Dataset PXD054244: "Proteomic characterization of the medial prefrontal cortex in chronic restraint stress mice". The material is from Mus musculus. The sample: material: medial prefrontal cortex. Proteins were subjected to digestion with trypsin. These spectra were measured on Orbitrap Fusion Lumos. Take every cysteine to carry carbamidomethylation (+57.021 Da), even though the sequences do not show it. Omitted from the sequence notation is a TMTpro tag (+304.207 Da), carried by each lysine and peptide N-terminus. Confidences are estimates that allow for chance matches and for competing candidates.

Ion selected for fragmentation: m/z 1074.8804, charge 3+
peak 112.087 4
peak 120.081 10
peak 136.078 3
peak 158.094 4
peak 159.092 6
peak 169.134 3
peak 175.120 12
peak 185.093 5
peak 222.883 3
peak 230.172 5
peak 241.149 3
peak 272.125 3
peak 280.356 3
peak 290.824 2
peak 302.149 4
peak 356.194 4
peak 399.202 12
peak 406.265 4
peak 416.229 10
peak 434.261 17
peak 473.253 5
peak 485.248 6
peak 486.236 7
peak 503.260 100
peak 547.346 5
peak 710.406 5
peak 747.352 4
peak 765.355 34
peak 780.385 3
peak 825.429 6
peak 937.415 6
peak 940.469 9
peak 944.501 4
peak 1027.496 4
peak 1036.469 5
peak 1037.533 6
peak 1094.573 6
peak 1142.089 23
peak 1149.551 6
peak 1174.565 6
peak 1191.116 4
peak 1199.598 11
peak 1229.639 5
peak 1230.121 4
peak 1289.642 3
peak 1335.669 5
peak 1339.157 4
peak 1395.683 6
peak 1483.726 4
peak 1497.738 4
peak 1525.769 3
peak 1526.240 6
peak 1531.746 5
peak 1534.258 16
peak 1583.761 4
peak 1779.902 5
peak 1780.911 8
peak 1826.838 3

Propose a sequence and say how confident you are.
1. EIYDDSFIRPVTFWIVGDFDSPSGR (prob. 99%)

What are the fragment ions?
112.087 immonium R-NH3; 120.081 immonium F; 136.078 immonium Y; 158.094 y1-NH3; 159.092 immonium W; 175.120 y1; 185.093 SP internal; 272.125 VGD internal; 302.149 y3-NH3; 399.202 y4-NH3; 406.265 a1; 416.229 y4; 434.261 b1; 485.248 y5-H2O; 486.236 y5-NH3; 503.260 y5; 547.346 b2; 710.406 b3; 747.352 y7-H2O; 765.355 y7; 825.429 b4; 937.415 y9; 940.469 b5; 944.501 b13(2+); 1027.496 b6; 1036.469 y10; 1037.533 b14(2+); 1142.089 y20(2+); 1149.551 y11; 1174.565 b7; 1199.598 y21(2+); 1229.639 b18(2+); 1395.683 b21-NH3(2+); 1583.761 y14; 1779.902 y16; 1780.911 y16+i